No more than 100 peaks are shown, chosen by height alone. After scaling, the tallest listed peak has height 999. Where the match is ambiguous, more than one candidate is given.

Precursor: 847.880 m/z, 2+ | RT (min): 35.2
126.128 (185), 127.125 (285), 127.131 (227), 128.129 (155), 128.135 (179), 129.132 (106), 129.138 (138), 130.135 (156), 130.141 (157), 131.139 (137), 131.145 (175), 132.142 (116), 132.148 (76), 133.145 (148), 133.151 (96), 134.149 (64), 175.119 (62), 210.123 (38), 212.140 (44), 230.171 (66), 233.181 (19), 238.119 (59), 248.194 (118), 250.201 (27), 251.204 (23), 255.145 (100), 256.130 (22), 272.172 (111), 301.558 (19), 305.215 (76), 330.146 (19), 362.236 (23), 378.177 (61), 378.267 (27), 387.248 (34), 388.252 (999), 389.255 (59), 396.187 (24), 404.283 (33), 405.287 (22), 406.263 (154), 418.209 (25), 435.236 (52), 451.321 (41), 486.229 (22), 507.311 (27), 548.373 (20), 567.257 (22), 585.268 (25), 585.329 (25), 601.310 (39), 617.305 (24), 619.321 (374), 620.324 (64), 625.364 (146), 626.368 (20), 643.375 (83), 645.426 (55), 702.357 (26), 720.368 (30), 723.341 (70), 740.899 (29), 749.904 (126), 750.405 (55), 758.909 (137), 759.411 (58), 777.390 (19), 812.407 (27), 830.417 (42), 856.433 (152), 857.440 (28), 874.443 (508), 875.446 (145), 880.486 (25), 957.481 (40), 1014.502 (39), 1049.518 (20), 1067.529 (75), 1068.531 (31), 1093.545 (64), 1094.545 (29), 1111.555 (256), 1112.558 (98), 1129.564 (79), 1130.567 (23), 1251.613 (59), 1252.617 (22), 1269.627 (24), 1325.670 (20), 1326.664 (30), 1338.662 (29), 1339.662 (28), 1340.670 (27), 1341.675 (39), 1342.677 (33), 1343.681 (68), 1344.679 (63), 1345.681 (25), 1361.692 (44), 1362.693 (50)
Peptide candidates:
1. (tmtpro)-T(ph)PGT(ph)PGTPSYPR - very high, 98%
Formula: C62[13C]7H110N16[15N]2O27P2
Intensity explained: 57%
Bond coverage: 8 of 11
Protein: Microtubule-associated protein 2 (Map2, P20357)
Position in protein: 1617-1628
Observed mass: 1693.745 Da
Ions assigned:
126.128	tag reporter
127.125	tag reporter
127.131	tag reporter
128.129	tag reporter
128.135	tag reporter
129.132	tag reporter
129.138	tag reporter
130.135	tag reporter
130.141	tag reporter
131.139	tag reporter
131.145	tag reporter
132.142	tag reporter
132.148	tag reporter
133.145	tag reporter
133.151	tag reporter
134.149	tag reporter
175.119	y1
238.119	int. PGT-H2O
255.145	y2-NH3
256.130	int. PGT
272.172	y2
305.215	cleaved tag
418.209	y3-NH3
435.236	y3
486.229	b1
601.310	y5-H2O
619.321	y5
620.324	y5 M+1
702.357	y6-H2O
720.368	y6
723.341	b4-H3PO4
777.390	y7
856.433	y8-H2O
857.440	y8-H2O M+1
874.443	y8
875.446	y8 M+1
957.481	y9-H3PO4
1014.502	y10-H3PO4
1111.555	y11-H3PO4
1112.558	y11-H3PO4 M+1

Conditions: The analysed material came from Mus musculus. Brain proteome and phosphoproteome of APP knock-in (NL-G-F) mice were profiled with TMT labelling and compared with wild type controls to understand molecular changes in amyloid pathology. Sample conditions: material: brain. For digestion, trypsin was used. Acquisition details: instrument Q Exactive HF, fragmentation HCD.